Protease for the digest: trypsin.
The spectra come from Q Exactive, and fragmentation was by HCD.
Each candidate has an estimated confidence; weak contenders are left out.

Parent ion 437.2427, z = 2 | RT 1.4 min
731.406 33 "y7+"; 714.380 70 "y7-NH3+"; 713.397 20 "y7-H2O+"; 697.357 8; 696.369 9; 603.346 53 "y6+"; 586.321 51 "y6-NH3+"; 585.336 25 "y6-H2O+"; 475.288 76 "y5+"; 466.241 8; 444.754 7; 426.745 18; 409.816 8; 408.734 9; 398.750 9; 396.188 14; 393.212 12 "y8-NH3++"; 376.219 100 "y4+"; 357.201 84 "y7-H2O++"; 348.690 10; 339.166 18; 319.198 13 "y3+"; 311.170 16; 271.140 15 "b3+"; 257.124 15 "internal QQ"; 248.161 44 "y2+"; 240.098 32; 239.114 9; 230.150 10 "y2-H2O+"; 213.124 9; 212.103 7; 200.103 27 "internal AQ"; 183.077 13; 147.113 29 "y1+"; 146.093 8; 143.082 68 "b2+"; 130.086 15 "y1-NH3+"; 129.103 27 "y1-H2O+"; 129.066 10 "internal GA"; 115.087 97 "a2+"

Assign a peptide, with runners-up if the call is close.
AAQQVGATK (99%)

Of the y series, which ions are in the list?
y1, y2, y3, y4, y5, y6 and y7.

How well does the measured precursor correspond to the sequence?
Error in ppm: -0.8 (calculated m/z 437.2431).